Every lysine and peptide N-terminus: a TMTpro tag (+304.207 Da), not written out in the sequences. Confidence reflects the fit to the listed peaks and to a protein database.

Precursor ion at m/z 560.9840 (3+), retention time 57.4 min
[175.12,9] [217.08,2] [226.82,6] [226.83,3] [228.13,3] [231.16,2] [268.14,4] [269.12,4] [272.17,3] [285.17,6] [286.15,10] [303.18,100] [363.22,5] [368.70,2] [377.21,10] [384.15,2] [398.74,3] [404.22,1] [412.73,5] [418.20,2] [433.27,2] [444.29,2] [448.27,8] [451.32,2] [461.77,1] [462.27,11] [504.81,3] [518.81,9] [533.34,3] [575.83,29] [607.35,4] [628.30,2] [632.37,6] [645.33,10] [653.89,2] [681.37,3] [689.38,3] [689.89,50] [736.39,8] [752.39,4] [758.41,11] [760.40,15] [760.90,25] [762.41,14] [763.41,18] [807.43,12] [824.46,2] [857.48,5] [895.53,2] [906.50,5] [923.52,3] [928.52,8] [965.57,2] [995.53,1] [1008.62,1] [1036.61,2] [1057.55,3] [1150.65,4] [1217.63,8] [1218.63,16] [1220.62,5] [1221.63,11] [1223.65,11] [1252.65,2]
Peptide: RYEAVLNLDQR - secure, 99%
Theoretical neutral mass: 1679.9280 Da
Error: +1.3 ppm
Explained intensity: 65%
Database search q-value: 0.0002
Protein: Pilus assembly protein (Bd0115, Q6MRG9)
Stretches of unproven order: none
Fragment matches: 175.12 -> y1; 228.13 -> internal LN; 231.16 -> b1^2; 285.17 -> y2-H2O; 286.15 -> y2-NH3; 303.18 -> y2; 368.70 -> b3-NH3^2; 377.21 -> b3^2; 404.22 -> b4-NH3^2; 412.73 -> b4^2; 418.20 -> y3; 462.27 -> b5^2; 518.81 -> b6^2; 575.83 -> b7^2; 607.35 -> b2-NH3; 628.30 -> y5-NH3; 632.37 -> b8^2; 645.33 -> y5; 681.37 -> b9-NH3^2; 689.89 -> b9^2; 736.39 -> b3-NH3; 758.41 -> y6; 807.43 -> b4-NH3; 824.46 -> b4; 857.48 -> y7; 895.53 -> a5; 906.50 -> b5-NH3; 923.52 -> b5; 928.52 -> y8; 1008.62 -> a6; 1036.61 -> b6; 1057.55 -> y9; 1150.65 -> b7; 1220.62 -> y10

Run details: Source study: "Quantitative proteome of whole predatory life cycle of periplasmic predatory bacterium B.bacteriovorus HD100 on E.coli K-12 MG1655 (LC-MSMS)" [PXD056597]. The sample material stems from Bdellovibrio bacteriovorus HD100. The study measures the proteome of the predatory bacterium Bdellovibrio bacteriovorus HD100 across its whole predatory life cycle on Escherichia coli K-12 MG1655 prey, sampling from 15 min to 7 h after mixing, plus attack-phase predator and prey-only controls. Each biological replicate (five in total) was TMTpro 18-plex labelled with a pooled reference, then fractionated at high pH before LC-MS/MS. The sample: strain: HD100 and K-12 MG1655; material: cell pellet; genotype: wild type; medium: Ca/HEPES buffer. Digestion of the proteins employed trypsin. Instrument = Orbitrap Fusion Lumos.